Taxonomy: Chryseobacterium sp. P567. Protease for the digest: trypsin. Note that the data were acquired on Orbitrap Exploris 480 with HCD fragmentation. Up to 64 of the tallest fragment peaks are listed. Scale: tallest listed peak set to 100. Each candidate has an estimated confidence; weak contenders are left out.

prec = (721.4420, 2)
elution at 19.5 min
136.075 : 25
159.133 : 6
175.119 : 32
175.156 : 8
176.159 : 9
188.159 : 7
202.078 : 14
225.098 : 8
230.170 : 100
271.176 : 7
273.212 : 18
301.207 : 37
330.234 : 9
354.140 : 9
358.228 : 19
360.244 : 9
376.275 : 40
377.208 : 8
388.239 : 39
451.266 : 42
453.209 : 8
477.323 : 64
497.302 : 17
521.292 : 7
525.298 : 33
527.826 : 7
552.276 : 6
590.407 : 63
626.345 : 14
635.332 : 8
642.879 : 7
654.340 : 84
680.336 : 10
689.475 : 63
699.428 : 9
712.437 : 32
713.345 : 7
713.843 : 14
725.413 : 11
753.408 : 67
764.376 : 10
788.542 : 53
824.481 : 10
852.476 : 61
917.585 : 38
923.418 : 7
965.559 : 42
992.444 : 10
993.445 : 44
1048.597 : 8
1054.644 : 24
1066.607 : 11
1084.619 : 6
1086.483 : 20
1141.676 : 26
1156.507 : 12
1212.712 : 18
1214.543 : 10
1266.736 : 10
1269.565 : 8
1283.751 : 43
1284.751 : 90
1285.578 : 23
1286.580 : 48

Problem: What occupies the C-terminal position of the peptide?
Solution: The residue is lysine (K).

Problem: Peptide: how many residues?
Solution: A total of 9 residues.

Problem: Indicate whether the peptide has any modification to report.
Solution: Yes. Modification list: a TMT 6/10/11-plex tag on the N-terminus and a TMT 6/10/11-plex tag on K9.

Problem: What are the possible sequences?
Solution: [+229.1629]-ASHEVVITK[+229.1629], 99%

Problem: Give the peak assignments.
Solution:
  230.170 intact tag
  654.340 b4
  753.408 b5
  477.323 y2
  590.407 y3
  689.475 y4
  852.476 b6
  788.542 y5
  965.559 b7
  376.275 y1
  388.239 b2
  917.585 y6
  301.207 b1
  525.298 b3
  712.437 precursor-H2O++
  1141.676 y8
  1054.644 y7
  273.212 a1
  497.302 a3
  626.345 a4
  725.413 a5
  1066.607 b8
  824.481 a6
  360.244 a2
  354.140 int. SHE
  1048.597 b8-H2O
  225.098 int. SH
  453.209 int. SHEV
  377.208 b5++
  527.826 y7++

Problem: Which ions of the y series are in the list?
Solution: y1, y2, y3, y4, y5, y6, y7 and y8.

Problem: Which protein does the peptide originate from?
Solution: Translation initiation factor IF-2 (infB, A0A411DR33, Chryseobacterium indologenes), residues 60 to 68; number of other genes with the same peptide: 1.

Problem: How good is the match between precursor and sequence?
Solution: Since the calculated m/z is 721.4426, the error works out to -0.8 ppm.

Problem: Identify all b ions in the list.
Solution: b1, b2, b3, b4, b5, b6, b7 and b8.